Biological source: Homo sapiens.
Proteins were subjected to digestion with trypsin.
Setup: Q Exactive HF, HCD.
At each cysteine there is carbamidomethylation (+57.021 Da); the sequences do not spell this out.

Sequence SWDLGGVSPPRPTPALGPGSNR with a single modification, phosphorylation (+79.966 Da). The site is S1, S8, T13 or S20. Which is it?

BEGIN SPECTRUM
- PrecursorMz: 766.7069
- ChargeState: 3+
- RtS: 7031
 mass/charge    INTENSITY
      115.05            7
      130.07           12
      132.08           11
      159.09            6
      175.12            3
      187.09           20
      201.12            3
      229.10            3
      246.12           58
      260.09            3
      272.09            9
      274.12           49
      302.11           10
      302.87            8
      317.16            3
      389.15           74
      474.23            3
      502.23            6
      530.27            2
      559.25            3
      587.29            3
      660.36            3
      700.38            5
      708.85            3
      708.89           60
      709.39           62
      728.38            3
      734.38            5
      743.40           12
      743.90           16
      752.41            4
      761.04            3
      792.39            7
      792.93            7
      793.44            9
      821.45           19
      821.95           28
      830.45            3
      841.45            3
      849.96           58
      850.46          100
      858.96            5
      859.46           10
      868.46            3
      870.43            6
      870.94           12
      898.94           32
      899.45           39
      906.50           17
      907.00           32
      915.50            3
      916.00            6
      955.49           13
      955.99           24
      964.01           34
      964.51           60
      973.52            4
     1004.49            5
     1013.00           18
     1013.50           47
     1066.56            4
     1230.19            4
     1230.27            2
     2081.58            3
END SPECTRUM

There is a fit between y13++ at 660.36, y14++ at 708.89 and y11 at 1066.56 and S8, and none between y13++ at 660.36, y14++ at 708.89 and y11 at 1066.56 and T13. When tested against b2 at 274.12, b3 at 389.15 and y18++ at 898.94, the placement at S8 holds and the placement at S1 does not. A modification at S8 accounts for y7 at 700.38, y14++ at 708.89 and y11 at 1066.56, whereas one at S20 does not. The site is S8, that is, SWDLGGVS(+79.97)PPRPTPALGPGSNR.

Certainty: secure
Annotated peaks: y1 = 175.12, y5 = 530.27, y6 = 587.29, y7 = 700.38, y9 = 868.46, y11 = 1066.56, y13++ = 660.36, y14++ = 708.89, y15++ = 792.39, y17++ = 870.43, y18++ = 898.94, y19++ = 955.49, y20++ = 1013.00, b2 = 274.12, b3 = 389.15, b4 = 502.23, b5 = 559.25, y9-H2O = 850.46, y15-H3PO4++ = 743.40, y16-H3PO4++ = 792.93, y17-H3PO4++ = 821.45, y18-H3PO4++ = 849.96, y19-H3PO4++ = 906.50, y20-H3PO4++ = 964.01, y20-NH3++ = 1004.49, b21-H3PO4++ = 1013.50, a2 = 246.12, a4 = 474.23, precursor-NH3+++ = 761.04, internal-GG = 115.05, internal-WD = 302.11, immonium W = 159.09, y14++ isotope = 709.39, y15-H3PO4++ isotope = 743.90, y16-H3PO4++ isotope = 793.44, y17-H3PO4++ isotope = 821.95, y17++ isotope = 870.94, y18++ isotope = 899.45, y19-H3PO4++ isotope = 907.00, y19++ isotope = 955.99, y20-H3PO4++ isotope = 964.51